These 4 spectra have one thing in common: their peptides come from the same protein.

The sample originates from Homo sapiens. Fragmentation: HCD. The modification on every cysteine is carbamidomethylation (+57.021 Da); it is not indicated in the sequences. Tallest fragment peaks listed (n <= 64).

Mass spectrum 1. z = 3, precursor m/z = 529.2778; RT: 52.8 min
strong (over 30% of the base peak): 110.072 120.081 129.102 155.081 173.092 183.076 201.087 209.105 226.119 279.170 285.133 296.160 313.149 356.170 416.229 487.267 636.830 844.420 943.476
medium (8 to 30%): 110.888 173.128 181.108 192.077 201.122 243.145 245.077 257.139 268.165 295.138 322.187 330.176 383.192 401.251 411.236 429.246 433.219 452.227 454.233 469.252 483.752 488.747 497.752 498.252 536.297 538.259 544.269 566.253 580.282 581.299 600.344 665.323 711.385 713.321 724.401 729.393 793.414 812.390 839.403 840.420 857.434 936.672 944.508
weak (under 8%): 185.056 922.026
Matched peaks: Imm-H at 110.072, Imm-F at 120.081, a2 at 173.092, LS-CO internal at 173.128, AH-CO internal at 181.108, b2-H2O at 183.076, b2 at 201.087, LS internal at 201.122, AH internal at 209.105, NK internal at 243.145, DE internal at 245.077, HF-CO internal at 257.139, y2 at 279.170, HF internal at 285.133, b3-H2O at 296.160, LAH internal at 322.187, SNK internal at 330.176, AHF internal at 356.170, b4-H2O at 383.192, y3 at 416.229, SNKV internal at 429.246, y4-H2O at 469.252, y4 at 487.267, y9 2+ at 536.297, y5 at 600.344, y11 2+ at 636.830, y6-H2O at 711.385, b7-H2O at 724.401, y6 at 729.393, prec 2+ at 793.414, y7 at 844.420, b8 at 857.434
Plausible peptides:
- EALSNKVDELAHFL, 0.99

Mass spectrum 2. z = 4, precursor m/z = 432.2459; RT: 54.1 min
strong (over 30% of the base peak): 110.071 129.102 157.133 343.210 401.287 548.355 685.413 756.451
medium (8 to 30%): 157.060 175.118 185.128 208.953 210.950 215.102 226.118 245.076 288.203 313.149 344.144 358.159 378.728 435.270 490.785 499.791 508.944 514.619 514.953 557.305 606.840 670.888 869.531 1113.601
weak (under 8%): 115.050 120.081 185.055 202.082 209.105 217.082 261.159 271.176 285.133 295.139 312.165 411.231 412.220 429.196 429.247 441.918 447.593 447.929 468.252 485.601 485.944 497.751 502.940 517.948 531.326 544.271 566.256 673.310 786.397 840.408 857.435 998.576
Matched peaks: Imm-H at 110.071, Imm-F at 120.081, a2 at 157.133, y1 at 175.118, b2 at 185.128, SN internal at 202.082, AH internal at 209.105, VD internal at 215.102, DE-CO internal at 217.082, DE internal at 245.076, FL internal at 261.159, y2-NH3 at 271.176, HF internal at 285.133, y2 at 288.203, y5 2+ at 343.210, VDE internal at 344.144, DEL internal at 358.159, y6 2+ at 378.728, y3 at 401.287, DELA internal at 429.196, SNKV internal at 429.247, y7 2+ at 435.270, y11 3+ at 447.593, y11 3+ M+1 at 447.929, y8-H2O 2+ at 490.785, y8 2+ at 499.791, y13 3+ at 514.619, y13 3+ M+1 at 514.953, y4-NH3 at 531.326, y4 at 548.355, y9 2+ at 557.305, y10 2+ at 606.840, y11 2+ at 670.888, y5 at 685.413, y6 at 756.451, b8-NH3 at 840.408, b8 at 857.435, y7 at 869.531, y8 at 998.576, y9 at 1113.601
Plausible peptides:
- ALSNKVDELAHFLLR, 0.99

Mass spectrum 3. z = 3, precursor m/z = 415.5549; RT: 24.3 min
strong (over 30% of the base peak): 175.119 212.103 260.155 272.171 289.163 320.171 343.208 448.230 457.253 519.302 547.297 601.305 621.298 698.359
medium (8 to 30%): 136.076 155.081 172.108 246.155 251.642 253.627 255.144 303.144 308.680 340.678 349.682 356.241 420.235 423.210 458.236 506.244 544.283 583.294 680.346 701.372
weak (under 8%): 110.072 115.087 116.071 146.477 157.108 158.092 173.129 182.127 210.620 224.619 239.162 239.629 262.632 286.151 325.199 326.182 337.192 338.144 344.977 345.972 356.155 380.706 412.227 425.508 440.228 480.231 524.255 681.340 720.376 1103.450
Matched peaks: Imm-Y at 136.076, PG internal at 155.081, y1-H2O at 157.108, y1-NH3 at 158.092, y3 2+ at 172.108, y1 at 175.119, NP internal at 212.103, b3 2+ at 224.619, y2 at 246.155, b2-NH3 at 303.144, b2 at 320.171, y3-H2O at 325.199, y3-NH3 at 326.182, y7-H2O 2+ at 340.678, y3 at 343.208, y7 2+ at 349.682, PGSN internal at 356.155, a3 at 420.235, y4-NH3 at 440.228, b3 at 448.230, y4 at 457.253, a4 at 519.302, y5 at 544.283, b4 at 547.297, y6-H2O at 583.294, y6 at 601.305, y7-H2O at 680.346, y7 at 698.359, b6 at 701.372
Plausible peptides:
- YRQVPGSNPAR, 0.99

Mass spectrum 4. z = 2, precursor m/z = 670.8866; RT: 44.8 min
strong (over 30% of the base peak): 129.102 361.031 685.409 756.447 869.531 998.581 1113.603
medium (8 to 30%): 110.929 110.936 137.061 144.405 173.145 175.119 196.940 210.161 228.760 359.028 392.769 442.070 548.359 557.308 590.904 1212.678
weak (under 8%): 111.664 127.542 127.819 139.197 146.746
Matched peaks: y1 at 175.119, b2-H2O at 210.161, y4 at 548.359, y9 2+ at 557.308, y5 at 685.409, y6 at 756.447, y7 at 869.531, y8 at 998.581, y9 at 1113.603, y10 at 1212.678
Plausible peptides:
- KVDELAHFLLR, 0.99

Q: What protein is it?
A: Melanoma-associated antigen 4 (MAGEA4, P43358).

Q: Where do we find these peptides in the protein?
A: EALSNKVDELAHFL (108-121), ALSNKVDELAHFLLR (109-123), KVDELAHFLLR (113-123), YRQVPGSNPAR (259-269).

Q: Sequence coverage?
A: Out of 317 residues, 27; that is 9%.